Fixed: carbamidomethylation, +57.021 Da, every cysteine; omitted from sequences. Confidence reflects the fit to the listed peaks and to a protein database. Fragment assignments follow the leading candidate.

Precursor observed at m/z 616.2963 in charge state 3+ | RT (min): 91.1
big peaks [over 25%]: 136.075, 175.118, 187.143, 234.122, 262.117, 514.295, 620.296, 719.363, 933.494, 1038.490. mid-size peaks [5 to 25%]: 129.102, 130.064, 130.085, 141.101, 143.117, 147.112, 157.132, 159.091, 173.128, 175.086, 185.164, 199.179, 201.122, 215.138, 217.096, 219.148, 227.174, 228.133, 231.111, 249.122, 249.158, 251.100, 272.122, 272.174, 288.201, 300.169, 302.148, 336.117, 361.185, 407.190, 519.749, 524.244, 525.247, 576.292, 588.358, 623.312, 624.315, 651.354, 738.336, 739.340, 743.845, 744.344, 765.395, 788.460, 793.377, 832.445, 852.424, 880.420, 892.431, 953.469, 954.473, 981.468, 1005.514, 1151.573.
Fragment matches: imm(Y) (136.075); y1+ (175.118); a2+ (234.122); b2+ (262.117); int VGD (272.122); y2+ (288.201); int GDY (336.117); b3+ (361.185); y4+ (514.295); y9++ (519.749); y10++ (576.292); y5+ (651.354); y13++ (743.845); y13++ isotope (744.344); y6+ (765.395); y14++ (793.377); y7+ (880.420); y8+ (981.468); y9+ (1038.490); y10+ (1151.573)
Call: NFVGDYIGTDNHPEIR
Certainty: very strong, 99%
Competing matches: -
Modifications: none | Elemental formula: C81H119N23O27 | Calculated monoisotopic mass: 1845.8646 Da | Protein match: Osteoclast-stimulating factor 1 (myo1eb, A0A671UE07) | Position in protein: 738-753 | Order taken from the database: N1-F2, G4-Y6, P13-E14

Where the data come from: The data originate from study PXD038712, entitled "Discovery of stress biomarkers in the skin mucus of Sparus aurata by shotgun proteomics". The sample comes from Sparus aurata. The sample: material: skin mucus; treatment: repeated net-handling. Proteins were cut into peptides with trypsin. Acquisition instrument: Q Exactive.